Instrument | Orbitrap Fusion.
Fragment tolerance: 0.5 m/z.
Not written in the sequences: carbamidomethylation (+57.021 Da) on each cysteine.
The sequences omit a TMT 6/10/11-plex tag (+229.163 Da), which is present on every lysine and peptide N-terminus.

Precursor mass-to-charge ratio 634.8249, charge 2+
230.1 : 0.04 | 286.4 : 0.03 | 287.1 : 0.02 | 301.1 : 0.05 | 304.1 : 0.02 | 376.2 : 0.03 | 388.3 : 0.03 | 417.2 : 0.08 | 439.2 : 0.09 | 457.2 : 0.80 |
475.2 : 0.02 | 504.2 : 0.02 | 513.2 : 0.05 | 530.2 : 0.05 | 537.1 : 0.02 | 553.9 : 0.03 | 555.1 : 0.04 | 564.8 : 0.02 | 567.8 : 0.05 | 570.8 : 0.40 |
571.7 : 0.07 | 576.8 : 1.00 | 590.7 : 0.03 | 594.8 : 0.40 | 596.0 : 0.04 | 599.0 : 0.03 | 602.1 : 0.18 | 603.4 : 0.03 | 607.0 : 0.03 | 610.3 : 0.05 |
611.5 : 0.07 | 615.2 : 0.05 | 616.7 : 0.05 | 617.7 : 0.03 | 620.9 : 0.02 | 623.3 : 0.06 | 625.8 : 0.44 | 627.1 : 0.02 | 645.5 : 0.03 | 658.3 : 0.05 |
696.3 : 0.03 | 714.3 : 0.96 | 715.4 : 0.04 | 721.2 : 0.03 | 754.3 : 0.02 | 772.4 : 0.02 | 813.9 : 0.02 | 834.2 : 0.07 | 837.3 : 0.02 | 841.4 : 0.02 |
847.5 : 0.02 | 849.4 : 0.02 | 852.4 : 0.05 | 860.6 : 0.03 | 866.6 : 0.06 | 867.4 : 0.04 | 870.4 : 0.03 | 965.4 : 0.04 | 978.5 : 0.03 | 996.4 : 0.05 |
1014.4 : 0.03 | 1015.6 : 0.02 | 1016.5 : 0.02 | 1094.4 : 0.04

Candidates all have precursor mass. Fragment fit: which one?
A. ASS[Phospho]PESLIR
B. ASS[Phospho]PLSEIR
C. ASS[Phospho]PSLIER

Select C (ASS[Phospho]PSLIER). The b and y ion matches total 6 for A, 9 for B and 11 for C.

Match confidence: 0.98
Peak assignments: 304.1: y2; 417.2: y3; 530.2: y4; 714.3: y6; 301.1: b1; 388.3: b2; 555.1: b3; 852.4: b6; 965.4: b7; 1094.4: b8; 287.1: y2-NH3; 513.2: y4-NH3; 696.3: y6-H2O; 870.4: y8-H3PO4; 457.2: b3-H3PO4; 537.1: b3-H2O; 721.2: b5-H2O; 754.3: b6-H3PO4; 834.2: b6-H2O; 867.4: b7-H3PO4; 996.4: b8-H3PO4; 625.8: parent-H2O++; 715.4: y6 iso1